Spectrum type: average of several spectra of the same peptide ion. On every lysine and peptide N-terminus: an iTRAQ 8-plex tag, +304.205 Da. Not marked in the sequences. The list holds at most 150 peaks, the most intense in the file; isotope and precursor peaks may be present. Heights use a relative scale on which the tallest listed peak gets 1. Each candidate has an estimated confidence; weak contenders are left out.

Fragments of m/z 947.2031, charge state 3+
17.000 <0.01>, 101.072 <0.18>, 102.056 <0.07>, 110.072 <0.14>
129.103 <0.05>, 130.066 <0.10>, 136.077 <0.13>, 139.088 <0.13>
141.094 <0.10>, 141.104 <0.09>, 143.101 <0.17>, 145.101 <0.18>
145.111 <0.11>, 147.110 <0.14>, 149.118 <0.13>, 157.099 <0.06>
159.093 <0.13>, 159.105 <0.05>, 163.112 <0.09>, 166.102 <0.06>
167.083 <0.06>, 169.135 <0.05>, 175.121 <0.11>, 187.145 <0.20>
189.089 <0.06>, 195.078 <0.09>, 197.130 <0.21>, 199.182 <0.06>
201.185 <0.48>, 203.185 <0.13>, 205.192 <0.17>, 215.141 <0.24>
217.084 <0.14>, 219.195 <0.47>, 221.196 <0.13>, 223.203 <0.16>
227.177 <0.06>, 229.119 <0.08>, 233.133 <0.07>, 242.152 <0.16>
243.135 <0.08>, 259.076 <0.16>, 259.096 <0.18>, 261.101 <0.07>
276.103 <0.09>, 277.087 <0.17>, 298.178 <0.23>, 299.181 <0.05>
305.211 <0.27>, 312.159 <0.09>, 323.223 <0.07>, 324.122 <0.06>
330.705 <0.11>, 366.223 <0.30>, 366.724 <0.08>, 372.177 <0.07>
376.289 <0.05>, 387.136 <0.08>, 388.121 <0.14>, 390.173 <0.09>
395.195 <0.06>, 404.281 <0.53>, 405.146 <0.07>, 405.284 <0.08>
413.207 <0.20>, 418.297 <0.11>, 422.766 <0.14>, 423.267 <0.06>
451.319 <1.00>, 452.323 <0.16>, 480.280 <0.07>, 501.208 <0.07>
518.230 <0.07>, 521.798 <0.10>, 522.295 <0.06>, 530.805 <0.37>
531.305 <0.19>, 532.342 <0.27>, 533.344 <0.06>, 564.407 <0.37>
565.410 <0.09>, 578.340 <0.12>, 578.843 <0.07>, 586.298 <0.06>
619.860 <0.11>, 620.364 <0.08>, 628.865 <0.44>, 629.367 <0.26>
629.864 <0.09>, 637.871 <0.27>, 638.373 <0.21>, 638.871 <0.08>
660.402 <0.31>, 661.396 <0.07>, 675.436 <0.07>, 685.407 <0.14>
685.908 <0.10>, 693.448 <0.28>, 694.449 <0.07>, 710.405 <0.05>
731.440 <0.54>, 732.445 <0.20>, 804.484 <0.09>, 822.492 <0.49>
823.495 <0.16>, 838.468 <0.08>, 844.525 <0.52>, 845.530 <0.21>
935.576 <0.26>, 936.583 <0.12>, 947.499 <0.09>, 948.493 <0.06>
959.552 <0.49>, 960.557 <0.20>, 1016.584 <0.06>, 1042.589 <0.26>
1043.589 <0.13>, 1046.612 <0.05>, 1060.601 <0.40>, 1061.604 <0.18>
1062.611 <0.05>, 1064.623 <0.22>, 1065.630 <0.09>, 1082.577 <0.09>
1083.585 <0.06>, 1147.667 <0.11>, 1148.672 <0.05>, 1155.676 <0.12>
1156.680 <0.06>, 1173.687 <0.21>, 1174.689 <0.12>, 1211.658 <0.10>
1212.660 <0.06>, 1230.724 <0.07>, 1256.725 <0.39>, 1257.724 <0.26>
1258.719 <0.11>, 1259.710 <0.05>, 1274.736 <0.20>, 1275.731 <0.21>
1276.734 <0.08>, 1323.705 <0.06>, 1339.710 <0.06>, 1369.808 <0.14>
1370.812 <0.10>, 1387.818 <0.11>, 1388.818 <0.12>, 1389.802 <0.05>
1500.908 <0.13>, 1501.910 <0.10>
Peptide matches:
* VQQAIDTITLLQM[Oxidation]EIEELK (prob. 0.99)
Modified residues: oxidation on M13; Chemical formula: C111[13C]14H215N29[15N]2O40S; Calculated mass: 2838.5874 Da; Matched intensity: 60%; Bond coverage: 18 of 18; Stretches of unproven order: none
What each peak is:
mz,ion
101.072,imm. Q
102.056,imm. E
187.145,int. TI-CO
189.089,int. DT-CO
197.130,int. TI-H2O
199.182,int. LL-CO
215.141,int. TI
217.084,int. DT
227.177,int. LL
229.119,int. ID
242.152,int. LQ
243.135,int. EI
259.076,int. M[Oxidation]E-H2O
259.096,int. EE
276.103,int. QM[Oxidation]
277.087,int. M[Oxidation]E
305.211,whole tag
372.177,int. EIE
376.289,a1
387.136,int. QM[Oxidation]E-H2O
390.173,int. M[Oxidation]EI
404.281,b1
405.146,int. QM[Oxidation]E
405.284,b1 isotope
451.319,y1
452.323,y1 isotope
518.230,int. LQM[Oxidation]E
532.342,b2
533.344,b2 isotope
564.407,y2
565.410,y2 isotope
660.402,b3
661.396,b3 isotope
675.436,y3-H2O
693.448,y3
694.449,y3 isotope
731.440,b4
732.445,b4 isotope
804.484,y4-H2O
822.492,y4
823.495,y4 isotope
844.525,b5
845.530,b5 isotope
935.576,y5
936.583,y5 isotope
959.552,b6
960.557,b6 isotope
1042.589,b7-H2O
1043.589,b7-H2O isotope
1046.612,y6-H2O
1060.601,b7
1061.604,b7 isotope
1062.611,b7 2nd isotope
1064.623,y6
1065.630,y6 isotope
1147.667,y7-CH4SO
1148.672,y7-CH4SO isotope
1155.676,b8-H2O
1156.680,b8-H2O isotope
1173.687,b8
1174.689,b8 isotope
1211.658,y7
1212.660,y7 isotope
1256.725,b9-H2O
1257.724,b9-H2O isotope
1258.719,b9-H2O 2nd isotope
1259.710,b9-H2O 3rd isotope
1274.736,b9
1275.731,y8-CH4SO
1276.734,y8-CH4SO isotope
1339.710,y8
1369.808,b10-H2O
1370.812,b10-H2O isotope
1387.818,b10
1388.818,y9-CH4SO
1389.802,y9-CH4SO isotope
1500.908,b11
1501.910,b11 isotope

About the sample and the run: The biological material was derived from Escherichia coli. Fragmentation | HCD.